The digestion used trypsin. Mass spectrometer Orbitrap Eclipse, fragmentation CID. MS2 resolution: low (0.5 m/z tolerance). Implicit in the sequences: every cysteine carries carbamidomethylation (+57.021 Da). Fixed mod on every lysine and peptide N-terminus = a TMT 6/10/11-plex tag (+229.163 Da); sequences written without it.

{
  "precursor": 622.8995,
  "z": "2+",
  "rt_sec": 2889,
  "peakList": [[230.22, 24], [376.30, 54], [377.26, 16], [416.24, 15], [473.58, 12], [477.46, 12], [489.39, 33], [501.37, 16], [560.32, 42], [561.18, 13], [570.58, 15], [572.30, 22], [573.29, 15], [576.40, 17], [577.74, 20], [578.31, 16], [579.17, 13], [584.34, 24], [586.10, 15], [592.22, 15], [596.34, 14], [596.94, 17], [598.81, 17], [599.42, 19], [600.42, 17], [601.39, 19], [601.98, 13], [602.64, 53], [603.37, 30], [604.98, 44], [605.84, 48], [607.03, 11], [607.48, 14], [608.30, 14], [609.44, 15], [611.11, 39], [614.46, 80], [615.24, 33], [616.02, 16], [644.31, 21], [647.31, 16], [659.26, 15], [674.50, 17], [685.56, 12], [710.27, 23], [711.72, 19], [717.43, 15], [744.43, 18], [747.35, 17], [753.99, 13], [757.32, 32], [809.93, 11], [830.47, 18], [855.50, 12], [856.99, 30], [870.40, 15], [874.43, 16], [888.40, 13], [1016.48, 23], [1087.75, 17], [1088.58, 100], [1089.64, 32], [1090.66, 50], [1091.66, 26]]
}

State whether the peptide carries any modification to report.
Modifications to report: none.

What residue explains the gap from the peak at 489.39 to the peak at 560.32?
The separation is 70.93, consistent with alanine (A) at residue mass 71.04.

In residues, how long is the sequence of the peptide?
A total of 8 residues.

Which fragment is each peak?
y1+ 376.30 | y1+ iso1 377.26 | y2+ 489.39 | b3+ 501.37 | y3+ 560.32 | y3+ iso1 561.18 | b4+ 572.30 | b5+ 685.56 | y5+ 744.43 | y6-H2O+ 855.50

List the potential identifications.
1. AAEALALK [highly likely, 95%]